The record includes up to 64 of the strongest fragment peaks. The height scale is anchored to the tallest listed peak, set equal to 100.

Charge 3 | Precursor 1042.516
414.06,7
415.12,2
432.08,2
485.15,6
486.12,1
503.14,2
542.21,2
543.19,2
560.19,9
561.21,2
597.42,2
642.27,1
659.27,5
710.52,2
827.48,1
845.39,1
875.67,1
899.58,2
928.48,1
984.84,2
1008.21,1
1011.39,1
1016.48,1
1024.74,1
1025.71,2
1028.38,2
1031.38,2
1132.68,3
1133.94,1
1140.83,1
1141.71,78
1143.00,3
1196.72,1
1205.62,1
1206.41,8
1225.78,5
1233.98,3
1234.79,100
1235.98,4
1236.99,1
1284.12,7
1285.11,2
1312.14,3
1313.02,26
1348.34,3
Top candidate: C(pyrocam)SNSAGVGEPSETTEVTVVGDKLDIPKAPGK [long shot, 35%]
Marked peaks:
mz,ion
414.06,b4-H2O
415.12,b4-H2O isotope
432.08,b4
485.15,b5-H2O
486.12,b5-H2O isotope
560.19,b6
561.21,b6 isotope
659.27,b7
984.84,y19++
1312.14,y26++

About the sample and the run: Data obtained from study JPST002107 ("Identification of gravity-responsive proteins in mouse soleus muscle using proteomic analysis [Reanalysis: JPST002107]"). The sample material stems from Mus musculus. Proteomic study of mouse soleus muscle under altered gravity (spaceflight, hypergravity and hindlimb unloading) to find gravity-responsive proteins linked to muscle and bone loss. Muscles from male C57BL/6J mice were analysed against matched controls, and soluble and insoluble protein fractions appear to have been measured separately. Experimental condition: strain: C57BL/6J; material: soleus muscle; treatment: hindlimb unloading. Protease: trypsin. Tandem mass spectra were obtained on LTQ Orbitrap Elite. The fragment scans are low resolution (about ±0.5 m/z).